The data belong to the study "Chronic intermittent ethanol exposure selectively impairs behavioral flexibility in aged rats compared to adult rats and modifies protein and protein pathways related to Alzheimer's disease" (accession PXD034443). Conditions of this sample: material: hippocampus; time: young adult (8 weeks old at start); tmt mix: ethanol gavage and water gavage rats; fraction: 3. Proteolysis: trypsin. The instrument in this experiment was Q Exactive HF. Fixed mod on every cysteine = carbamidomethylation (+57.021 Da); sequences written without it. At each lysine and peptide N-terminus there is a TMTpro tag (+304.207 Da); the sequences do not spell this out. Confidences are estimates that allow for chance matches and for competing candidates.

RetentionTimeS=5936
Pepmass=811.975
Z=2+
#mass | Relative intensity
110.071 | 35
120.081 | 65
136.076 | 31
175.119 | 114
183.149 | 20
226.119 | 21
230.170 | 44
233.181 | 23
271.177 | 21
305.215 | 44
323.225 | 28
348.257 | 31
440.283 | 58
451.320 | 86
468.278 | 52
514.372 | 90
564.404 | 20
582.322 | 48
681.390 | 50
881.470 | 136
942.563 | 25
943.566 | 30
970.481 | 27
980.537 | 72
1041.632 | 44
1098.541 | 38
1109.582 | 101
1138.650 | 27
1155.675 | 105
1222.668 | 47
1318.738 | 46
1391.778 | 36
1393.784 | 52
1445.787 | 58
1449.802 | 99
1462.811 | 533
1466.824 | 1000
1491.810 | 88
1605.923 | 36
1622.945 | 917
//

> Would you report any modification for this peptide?
No, nothing to report.

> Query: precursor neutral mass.
Neutral mass: 1621.935 Da; formula: (m/z − 1.00728) × 2.

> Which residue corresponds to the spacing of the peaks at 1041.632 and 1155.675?
Observed difference: 114.043. Matching residue: asparagine (N). Residue mass: 114.043.

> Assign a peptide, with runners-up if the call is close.
1. YNVEAVELLIR 99%

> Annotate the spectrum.
immonium Y (136.076); y1 (175.119); y2-NH3 (271.177); cleaved tag (305.215); a1 (440.283); b1 (468.278); y4 (514.372); b2 (582.322); b3 (681.390); b5 (881.470); y8 (942.563); y8 isotope (943.566); b6 (980.537); y9 (1041.632); b7 (1109.582); y10-NH3 (1138.650); y10 (1155.675); b8 (1222.668); precursor (1622.945)